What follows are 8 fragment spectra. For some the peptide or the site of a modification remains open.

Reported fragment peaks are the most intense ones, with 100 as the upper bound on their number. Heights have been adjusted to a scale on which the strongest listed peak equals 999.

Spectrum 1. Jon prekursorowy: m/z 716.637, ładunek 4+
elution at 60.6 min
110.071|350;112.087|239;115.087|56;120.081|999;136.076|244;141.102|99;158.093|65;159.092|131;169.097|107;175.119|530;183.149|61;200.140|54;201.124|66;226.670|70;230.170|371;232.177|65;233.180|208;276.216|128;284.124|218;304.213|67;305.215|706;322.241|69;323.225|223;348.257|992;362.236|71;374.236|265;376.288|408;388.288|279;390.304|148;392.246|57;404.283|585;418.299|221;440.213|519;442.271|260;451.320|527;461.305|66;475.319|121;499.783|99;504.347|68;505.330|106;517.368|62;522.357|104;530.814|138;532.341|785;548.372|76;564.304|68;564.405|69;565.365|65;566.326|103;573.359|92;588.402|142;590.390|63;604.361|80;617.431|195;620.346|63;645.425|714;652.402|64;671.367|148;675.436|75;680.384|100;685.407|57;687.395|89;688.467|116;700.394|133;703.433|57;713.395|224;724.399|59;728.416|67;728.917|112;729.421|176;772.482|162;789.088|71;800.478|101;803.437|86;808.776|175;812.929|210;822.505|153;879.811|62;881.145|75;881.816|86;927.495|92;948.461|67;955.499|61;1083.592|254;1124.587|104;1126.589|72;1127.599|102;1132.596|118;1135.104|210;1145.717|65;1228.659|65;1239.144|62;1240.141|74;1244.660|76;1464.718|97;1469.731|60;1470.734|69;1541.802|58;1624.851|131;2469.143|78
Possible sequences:
- [TMTpro]-C[Dioxidation]RLFVGNLPADITEDEFK[TMTpro]R (confidence 90%)
Chemical formula: C114[13C]14H205N29[15N]4O38S; Monoisotopic mass: 2862.5195 Da; From protein: Splicing factor, proline- and glutamine-rich (SFPQ, P23246); Residues the ladder does not order: R2-N7, P9-D11, E16-F17
Ions assigned: y1 (175.119); y2 2+ (304.213); y4 2+ (442.271); y5 2+ (499.783); y6 (1127.599); y6 2+ (564.304); y7 (1228.659); y8 2+ (671.367); y11 (1624.851); y11 2+ (812.929); y18 3+ (808.776); b1 (440.213); b7 (1126.589); b8 2+ (620.346); y1-NH3 (158.093); y2-NH3 (590.390); internal-PAD (284.124); imm(R-NH3) (112.087); imm(F) (120.081); whole tag (305.215)

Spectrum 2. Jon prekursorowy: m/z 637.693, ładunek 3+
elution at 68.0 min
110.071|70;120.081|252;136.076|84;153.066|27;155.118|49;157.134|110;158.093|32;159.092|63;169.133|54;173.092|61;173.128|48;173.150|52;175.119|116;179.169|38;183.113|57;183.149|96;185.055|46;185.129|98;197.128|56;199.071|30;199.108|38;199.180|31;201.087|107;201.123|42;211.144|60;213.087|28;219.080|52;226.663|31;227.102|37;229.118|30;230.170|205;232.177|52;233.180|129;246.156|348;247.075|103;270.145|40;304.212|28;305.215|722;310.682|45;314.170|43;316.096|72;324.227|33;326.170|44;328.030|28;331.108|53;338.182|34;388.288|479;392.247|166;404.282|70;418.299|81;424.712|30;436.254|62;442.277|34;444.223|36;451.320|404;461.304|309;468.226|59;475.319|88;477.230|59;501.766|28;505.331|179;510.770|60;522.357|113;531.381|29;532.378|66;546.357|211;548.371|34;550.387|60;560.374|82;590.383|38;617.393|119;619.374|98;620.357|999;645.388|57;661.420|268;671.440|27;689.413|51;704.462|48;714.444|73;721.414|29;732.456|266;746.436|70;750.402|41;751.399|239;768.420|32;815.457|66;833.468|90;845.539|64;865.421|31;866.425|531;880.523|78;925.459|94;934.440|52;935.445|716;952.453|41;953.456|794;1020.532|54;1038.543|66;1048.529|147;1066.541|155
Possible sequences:
- [TMTpro]-SLDMDSIIAE[Dehydrated]VK[TMTpro] (confidence 90%)
Chemical formula: C72[13C]14H145N15[15N]4O26S; Monoisotopic mass: 1910.0680 Da; From protein: Keratin, type II cytoskeletal 8 (KRT8, P05787); Residues the ladder does not order: none
Ions assigned: y1 (451.320); y2 (550.387); y3 (661.420); y4 (732.456); y5 (845.539); b1 (392.247); b2 (505.331); b3 (620.357); b4 (751.399); b5 (866.425); b6 (953.456); b7 (1066.541); y2-H2O (532.378); y4-H2O (714.444); b6-H2O (935.445); b7-H2O (1048.529); a6 (925.459); a7 (1038.543); internal-IA-CO (157.134); internal-SI-CO (173.128); internal-SI-H2O (183.113); internal-IA (185.129); internal-SI (201.123); internal-DM-CO (219.080); internal-LD (229.118); internal-DM (247.075); whole tag (305.215)

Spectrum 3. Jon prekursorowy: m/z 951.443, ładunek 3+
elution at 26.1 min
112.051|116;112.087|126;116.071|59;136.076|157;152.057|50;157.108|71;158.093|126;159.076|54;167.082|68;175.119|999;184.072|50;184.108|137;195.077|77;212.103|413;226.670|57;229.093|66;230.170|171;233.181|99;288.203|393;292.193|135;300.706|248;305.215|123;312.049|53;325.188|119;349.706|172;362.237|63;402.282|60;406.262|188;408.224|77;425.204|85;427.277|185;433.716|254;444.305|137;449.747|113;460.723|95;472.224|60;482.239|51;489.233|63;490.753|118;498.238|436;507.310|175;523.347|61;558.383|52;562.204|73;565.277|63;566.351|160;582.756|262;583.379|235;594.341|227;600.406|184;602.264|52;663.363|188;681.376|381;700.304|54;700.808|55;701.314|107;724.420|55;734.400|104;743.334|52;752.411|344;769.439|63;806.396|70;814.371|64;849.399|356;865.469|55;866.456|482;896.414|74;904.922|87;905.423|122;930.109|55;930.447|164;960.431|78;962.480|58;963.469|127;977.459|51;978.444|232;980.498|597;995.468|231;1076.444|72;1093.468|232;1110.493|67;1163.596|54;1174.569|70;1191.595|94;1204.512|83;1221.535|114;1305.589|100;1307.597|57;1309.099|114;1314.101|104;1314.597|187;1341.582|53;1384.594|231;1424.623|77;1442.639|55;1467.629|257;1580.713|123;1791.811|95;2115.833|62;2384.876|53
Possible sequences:
- [TMTpro]-TTSSANNPNLM[Oxidation]YQDEC[Trioxidation]DRRLR (confidence 90%)
Chemical formula: C107[13C]7H187N35[15N]2O44S2; Monoisotopic mass: 2851.3150 Da; From protein: Probable ATP-dependent RNA helicase DDX17 (DDX17, Q92841); Residues the ladder does not order: P8-N9, L10-M11, Y12-Q13, C16-D17
Ions assigned: y1 (175.119); y2 (288.203); y3 (444.305); y4 (600.406); y4 2+ (300.706); y6 2+ (433.716); y7 (995.468); y7 2+ (498.238); y8 (1110.493); y10 2+ (701.314); b1 (406.262); b2 (507.310); b3 (594.341); b4 (681.376); b5 (752.411); b6 (866.456); b7 (980.498); b9 (1191.595); y1-H2O (157.108); y1-NH3 (158.093); y3-NH3 (427.277); y4-NH3 (583.379); y4-NH3 2+ (292.193); y5-NH3 2+ (349.706); y6-NH3 (849.399); y6-NH3 2+ (425.204); y7-H2O (977.459); y7-NH3 (978.444); y7-H2O 2+ (489.233); y8-NH3 (1093.468); y9-NH3 (1221.535); y10-NH3 (1384.594); b4-H2O (663.363); b5-H2O (734.400); b7-H2O (962.480); b7-NH3 (963.469); b9-NH3 (1174.569); a3 (566.351); a5 (724.420); a9 (1163.596); prec-CH4SO 3+ (930.109); internal-SA (159.076); internal-NP-CO (184.108); internal-NP (212.103); internal-NN (229.093); internal-PNL (325.188); internal-PNLM[Oxidation] (472.224); imm(R-NH3) (112.087); imm(Y) (136.076); whole tag (305.215); prec-CH4SO 3+ isotope (930.447)

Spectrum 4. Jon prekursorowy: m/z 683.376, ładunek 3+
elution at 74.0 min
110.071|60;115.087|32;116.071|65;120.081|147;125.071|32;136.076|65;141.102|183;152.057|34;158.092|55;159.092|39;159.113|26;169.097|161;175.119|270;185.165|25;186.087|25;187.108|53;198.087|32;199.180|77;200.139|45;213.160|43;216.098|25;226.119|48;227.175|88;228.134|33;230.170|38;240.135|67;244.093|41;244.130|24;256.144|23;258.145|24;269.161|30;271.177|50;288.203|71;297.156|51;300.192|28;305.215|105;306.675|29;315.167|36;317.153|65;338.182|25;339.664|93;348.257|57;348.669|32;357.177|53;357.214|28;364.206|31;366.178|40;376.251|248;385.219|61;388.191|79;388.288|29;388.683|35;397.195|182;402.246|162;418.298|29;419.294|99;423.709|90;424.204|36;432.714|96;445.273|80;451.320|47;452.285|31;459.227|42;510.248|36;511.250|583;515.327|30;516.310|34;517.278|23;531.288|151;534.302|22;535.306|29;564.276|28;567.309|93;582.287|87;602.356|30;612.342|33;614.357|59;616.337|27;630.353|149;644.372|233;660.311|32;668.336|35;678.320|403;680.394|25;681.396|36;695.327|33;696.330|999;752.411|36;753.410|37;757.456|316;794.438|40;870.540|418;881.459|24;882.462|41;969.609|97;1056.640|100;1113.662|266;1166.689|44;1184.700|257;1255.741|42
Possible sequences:
- [TMTpro]-AC[Dioxidation]ANPAAGSVILLENLR (confidence 90%)
Chemical formula: C81[13C]7H151N23[15N]2O28S; Monoisotopic mass: 2047.1057 Da; From protein: Phosphoglycerate kinase 1 (PGK1, P00558); Residues the ladder does not order: none
Ions assigned: y1 (175.119); y2 (288.203); y3 (402.246); y4 (531.288); y5 (644.372); y6 (757.456); y7 (870.540); y8 (969.609); y9 (1056.640); y10 (1113.662); y11 (1184.700); y12 (1255.741); b1 (376.251); b2 (511.250); b3 (582.287); b4 (696.330); y1-NH3 (158.092); y2-NH3 (271.177); y3-NH3 (385.219); y11-H2O (1166.689); b3-H2O (564.276); b4-H2O (678.320); a1 (348.257); a4 (668.336); internal-PA-CO (141.102); internal-SV-CO (159.113); internal-PA (169.097); internal-VI-CO (185.165); internal-AN (186.087); internal-SV (187.108); internal-AGS-H2O (198.087); internal-IL-CO (199.180); internal-NL-CO (200.139); internal-VI (213.160); internal-AGS (216.098); internal-GSV-H2O (226.119); internal-IL (227.175); internal-NL (228.134); internal-PAA (240.135); internal-EN (244.093); internal-GSV (244.130); internal-PAAG (297.156); internal-SVI (300.192); internal-AGSV (315.167); internal-LEN (357.177); internal-GSVI (357.214); whole tag (305.215)

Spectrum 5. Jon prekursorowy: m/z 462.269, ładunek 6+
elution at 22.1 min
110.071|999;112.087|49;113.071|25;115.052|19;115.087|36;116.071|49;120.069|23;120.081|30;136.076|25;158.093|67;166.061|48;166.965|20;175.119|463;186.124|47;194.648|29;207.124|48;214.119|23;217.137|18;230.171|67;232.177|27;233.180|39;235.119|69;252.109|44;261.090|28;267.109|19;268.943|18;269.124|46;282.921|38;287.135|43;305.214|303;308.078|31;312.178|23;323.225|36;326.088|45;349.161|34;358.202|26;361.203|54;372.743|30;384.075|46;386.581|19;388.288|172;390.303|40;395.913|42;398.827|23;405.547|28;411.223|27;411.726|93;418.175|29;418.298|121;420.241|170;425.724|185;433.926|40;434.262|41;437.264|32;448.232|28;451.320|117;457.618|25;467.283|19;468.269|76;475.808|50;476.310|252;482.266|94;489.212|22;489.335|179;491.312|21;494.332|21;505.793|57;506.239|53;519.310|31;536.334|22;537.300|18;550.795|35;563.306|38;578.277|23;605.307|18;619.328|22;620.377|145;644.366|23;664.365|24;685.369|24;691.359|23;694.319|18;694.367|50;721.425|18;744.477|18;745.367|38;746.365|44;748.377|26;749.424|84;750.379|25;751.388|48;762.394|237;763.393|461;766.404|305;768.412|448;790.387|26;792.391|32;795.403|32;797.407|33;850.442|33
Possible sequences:
- [TMTpro]-DVK[TMTpro]PHNVMIDHEHRK[TMTpro] at M+1 (confidence 90%)
Chemical formula: C103[13C]21H202N30[15N]6O32S; Monoisotopic mass: 2766.5533 Da; Residues the ladder does not order: P4-H5, M8-I9, H13-R14
Ions assigned: y1 (451.320); y3 (744.477); y3 2+ (372.743); y4 2+ (437.264); y5 2+ (505.793); y6 2+ (563.306); y8 2+ (685.369); b1 (420.241); b2 (519.310); b3 2+ (476.310); b5 3+ (395.913); b6 3+ (433.926); a2 (491.312); internal-PHN (349.161); internal-PHNV (448.232); imm(H) (110.071); imm(R-NH3) (112.087); whole tag (305.214); b6 3+ isotope (434.262)

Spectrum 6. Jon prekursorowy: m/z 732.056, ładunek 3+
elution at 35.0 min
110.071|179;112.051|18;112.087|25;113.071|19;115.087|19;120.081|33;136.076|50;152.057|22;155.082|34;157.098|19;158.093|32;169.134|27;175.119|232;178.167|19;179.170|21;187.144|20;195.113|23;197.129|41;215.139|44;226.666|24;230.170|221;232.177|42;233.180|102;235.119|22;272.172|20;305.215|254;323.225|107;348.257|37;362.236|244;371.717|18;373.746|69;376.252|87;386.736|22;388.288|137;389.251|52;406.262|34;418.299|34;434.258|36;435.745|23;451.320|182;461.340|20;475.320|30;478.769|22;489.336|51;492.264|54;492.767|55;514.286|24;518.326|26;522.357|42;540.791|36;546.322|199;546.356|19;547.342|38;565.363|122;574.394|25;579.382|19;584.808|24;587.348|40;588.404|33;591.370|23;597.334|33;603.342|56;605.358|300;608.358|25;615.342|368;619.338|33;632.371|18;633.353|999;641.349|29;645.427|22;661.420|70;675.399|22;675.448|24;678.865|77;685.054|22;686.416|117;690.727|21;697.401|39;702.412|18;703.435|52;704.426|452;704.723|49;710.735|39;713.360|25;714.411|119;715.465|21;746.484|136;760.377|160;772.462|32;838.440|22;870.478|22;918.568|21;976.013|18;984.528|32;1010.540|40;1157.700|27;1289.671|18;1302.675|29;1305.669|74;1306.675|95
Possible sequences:
- [TMTpro]-LREC[Dioxidation]ELSPGVNRDLTR (confidence 40%)
Ions assigned: y1 (175.119); y3 (389.251); y9 2+ (514.286); y12 2+ (678.865); b1 (418.299); b2 (574.394); b4 (838.440); b6 2+ (540.791); y1-NH3 (158.093); b3-NH3 (686.416); a3 (675.448); imm(R-NH3) (112.087); whole tag (305.215)

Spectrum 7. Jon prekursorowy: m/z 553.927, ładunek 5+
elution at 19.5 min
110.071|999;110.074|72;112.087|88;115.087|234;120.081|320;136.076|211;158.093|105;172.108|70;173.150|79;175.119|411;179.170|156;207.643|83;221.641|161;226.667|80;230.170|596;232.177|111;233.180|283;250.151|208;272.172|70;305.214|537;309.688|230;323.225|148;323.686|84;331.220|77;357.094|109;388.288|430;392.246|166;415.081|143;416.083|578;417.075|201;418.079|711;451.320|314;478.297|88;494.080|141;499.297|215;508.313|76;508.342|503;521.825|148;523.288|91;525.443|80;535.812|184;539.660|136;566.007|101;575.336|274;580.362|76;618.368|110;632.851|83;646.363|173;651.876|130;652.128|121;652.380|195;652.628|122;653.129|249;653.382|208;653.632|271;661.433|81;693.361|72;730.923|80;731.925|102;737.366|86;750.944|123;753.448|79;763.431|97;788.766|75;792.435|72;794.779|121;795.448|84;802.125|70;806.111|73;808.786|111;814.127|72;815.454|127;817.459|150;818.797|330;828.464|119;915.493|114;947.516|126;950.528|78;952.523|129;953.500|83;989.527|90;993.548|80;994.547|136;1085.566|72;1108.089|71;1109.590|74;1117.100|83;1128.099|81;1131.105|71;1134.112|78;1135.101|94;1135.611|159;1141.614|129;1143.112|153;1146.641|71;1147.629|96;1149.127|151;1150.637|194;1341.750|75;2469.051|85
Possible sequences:
- [TMTpro]-LFSIVRPRRLLYM[Oxidation]AIDGVAPR at M+2 (confidence 35%)
Ions assigned: y1 (175.119); y2 (272.172); y3 2+ (172.108); y4 2+ (221.641); y5 (499.297); y5 2+ (250.151); y16 2+ (950.528); y1-NH3 (158.093); y14-NH3 2+ (815.454); imm(R-NH3) (112.087); imm(F) (120.081); imm(Y) (136.076); whole tag (305.214)

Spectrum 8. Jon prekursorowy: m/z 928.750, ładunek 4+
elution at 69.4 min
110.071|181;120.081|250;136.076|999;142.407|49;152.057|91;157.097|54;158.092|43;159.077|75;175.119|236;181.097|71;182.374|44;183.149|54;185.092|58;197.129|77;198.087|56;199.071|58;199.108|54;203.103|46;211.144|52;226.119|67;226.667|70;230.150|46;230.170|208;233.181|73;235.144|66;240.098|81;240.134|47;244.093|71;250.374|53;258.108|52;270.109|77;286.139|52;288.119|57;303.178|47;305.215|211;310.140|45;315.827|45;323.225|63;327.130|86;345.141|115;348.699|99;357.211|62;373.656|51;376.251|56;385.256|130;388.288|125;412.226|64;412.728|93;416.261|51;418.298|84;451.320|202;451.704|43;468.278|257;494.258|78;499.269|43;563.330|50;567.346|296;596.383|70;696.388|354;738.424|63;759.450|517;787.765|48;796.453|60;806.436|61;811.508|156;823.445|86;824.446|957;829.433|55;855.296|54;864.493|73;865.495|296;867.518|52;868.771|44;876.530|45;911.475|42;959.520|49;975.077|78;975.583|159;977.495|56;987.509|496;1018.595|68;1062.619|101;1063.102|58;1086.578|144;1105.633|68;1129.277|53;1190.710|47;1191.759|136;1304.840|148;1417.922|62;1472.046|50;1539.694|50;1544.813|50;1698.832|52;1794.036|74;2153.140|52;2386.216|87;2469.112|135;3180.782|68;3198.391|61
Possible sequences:
- [TMTpro]-YVEQYVGTEGASSSPTEGFLLK[TMTpro]PVFLQR at M+1 (confidence 99%)
Chemical formula: C158[13C]14H266N36[15N]4O50; Monoisotopic mass: 3709.9853 Da; From protein: Paired amphipathic helix protein Sin3b (SIN3B, O75182); Residues the ladder does not order: G7-A11, P15-E17, G18-F19, P23-V24
Ions assigned: y1 (175.119); y2 (303.178); y3 (416.261); y4 (563.330); y6 (759.450); y7 (1191.759); y7 2+ (596.383); y8 (1304.840); y9 (1417.922); y11 2+ (811.508); y14 2+ (975.077); y15 2+ (1018.595); y17 2+ (1105.633); b1 (468.278); b2 (567.346); b3 (696.388); b4 (824.446); b5 (987.509); b6 (1086.578); y1-NH3 (158.092); y12-NH3 2+ (867.518); b4-H2O (806.436); a4 (796.453); a5 (959.520); internal-VG (157.097); internal-GT (159.077); internal-PT-H2O (181.097); internal-SP (185.092); internal-PV (197.129); internal-PT (199.108); internal-EQ-H2O (240.098); internal-EQ (258.108); internal-GTE-H2O (270.109); internal-SPT (286.139); internal-GTE (288.119); internal-GTEG (345.141); imm(F) (120.081); imm(Y) (136.076); whole tag (305.215); y14 2+ isotope (975.583)

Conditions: The biological material was derived from Homo sapiens. Recorded for this sample: strain: LNCaP; material: nuclear lysate. Cleavage enzyme: trypsin. For these measurements the instrument was Orbitrap Exploris 480 and fragmentation was done by HCD.